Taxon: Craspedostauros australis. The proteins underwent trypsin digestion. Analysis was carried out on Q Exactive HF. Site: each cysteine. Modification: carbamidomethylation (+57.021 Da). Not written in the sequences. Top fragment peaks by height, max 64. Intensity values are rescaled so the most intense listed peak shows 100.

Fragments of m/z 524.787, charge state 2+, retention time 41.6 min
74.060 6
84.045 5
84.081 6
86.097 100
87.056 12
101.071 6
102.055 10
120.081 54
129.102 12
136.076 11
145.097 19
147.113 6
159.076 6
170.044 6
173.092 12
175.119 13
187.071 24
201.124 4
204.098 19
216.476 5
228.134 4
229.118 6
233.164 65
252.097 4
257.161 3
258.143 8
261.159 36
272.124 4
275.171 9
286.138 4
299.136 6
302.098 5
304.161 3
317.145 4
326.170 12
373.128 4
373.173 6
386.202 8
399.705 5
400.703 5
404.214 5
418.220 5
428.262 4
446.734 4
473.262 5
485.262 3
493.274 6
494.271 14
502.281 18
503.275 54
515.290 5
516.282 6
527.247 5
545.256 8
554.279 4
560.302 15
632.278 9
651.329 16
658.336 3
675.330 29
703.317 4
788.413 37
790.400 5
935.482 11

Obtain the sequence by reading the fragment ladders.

Precursor m/z 524.787 at 2+ works out to 1047.559 Da neutral mass.

y ladder (C-terminus first), start = water + proton (19.018):
y1 147.113: +128.095 = K
y2 275.171: +128.058 = Q
y3 404.214: +129.043 = E
y(n) 560.302: +156.088 = a gap that may be R, or G + V (this step gives no order)
y(n) 675.330: +115.028 = D
y(n) 788.413: +113.083 = L/I
y(n) 935.482: +147.069 = F
Remainder from the last y ion to MH+: 113.08 = L/I

Combined: LFLD[156.088]EQK. These steps give only the mass of each gap. L stands for leucine or isoleucine, which have the same mass.

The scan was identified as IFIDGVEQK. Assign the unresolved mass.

GV weighs 156.090, for the gap of 156.088.
The peptide's calculated mass is 1047.560 Da.

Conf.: 0.99
Labelled peaks:
m/z 147.11: y1+
m/z 275.17: y2+
m/z 404.21: y3+
m/z 560.30: y5+
m/z 675.33: y6+
m/z 788.41: y7+
m/z 935.48: y8+
m/z 261.16: b2+
m/z 129.10: y1-H2O+
m/z 257.16: y2-H2O+
m/z 258.14: y2-NH3+
m/z 386.20: y3-H2O+
m/z 233.16: a2+
m/z 201.12: int ID-CO
m/z 229.12: int ID
m/z 272.12: int DGV
m/z 286.14: int IDG
m/z 84.05: E-H2O immonium
m/z 84.08: K-NH3 immonium
m/z 86.10: L/I immonium
m/z 101.07: Q immonium
m/z 102.06: E immonium
m/z 120.08: F immonium